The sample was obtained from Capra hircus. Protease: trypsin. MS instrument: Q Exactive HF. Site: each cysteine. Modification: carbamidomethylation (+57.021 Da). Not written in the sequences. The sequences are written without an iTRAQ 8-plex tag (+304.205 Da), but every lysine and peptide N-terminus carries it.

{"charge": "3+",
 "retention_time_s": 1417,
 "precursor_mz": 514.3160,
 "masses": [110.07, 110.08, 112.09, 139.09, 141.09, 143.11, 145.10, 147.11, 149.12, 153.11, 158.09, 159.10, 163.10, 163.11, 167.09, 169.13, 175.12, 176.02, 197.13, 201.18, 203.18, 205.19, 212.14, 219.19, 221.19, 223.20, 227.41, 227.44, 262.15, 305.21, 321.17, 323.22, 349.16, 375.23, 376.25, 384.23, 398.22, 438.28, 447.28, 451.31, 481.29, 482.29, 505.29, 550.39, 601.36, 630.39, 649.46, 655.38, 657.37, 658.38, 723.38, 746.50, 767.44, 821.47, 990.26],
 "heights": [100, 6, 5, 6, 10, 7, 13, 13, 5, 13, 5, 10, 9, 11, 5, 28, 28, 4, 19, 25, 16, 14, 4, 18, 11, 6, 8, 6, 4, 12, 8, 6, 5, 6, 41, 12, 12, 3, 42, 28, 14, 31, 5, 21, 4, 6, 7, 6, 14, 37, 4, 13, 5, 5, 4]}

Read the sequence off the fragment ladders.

The precursor m/z of 514.3160 at charge 3+ translates to a neutral mass of 1539.926 Da.

y-ion series, C-terminus onward, starting at 19.018 (water plus a proton):
y1 451.31: +432.29 = K(+304.21)
y2 550.39: +99.08 = V
y3 649.46: +99.07 = V
y4 746.50: +97.04 = P
From the end of the y ladder to the whole peptide (MH+): 794.43 = residues not identified by this step

b series read N-terminus first; origin at a proton (1.007):
b1 376.25: +375.24 = A with the terminal +304.21
b2 447.28: +71.03 = A
b4 601.36: +154.08 = a gap (could be G + P, in either order)
b5 658.38: +57.02 = G

Across the two ladders, b 658.38 to the complement of y 746.50: 137.06 = H

Combined: AA(154.08 Da)GHPVVK. These steps give only the mass of each gap.

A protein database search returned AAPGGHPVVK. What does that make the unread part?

154.08 = PG (calculated 154.074)
Peptide mass: 1539.935 Da (calculated).

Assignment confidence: 0.99
Assigned peaks:
- 451.31: y1
- 550.39: y2
- 649.46: y3
- 746.50: y4
- 376.25: b1
- 447.28: b2
- 601.36: b4
- 658.38: b5
- 398.22: b6²⁺
- 630.39: a5
- 169.13: internal PV-CO
- 197.13: internal PV
- 110.07: H immonium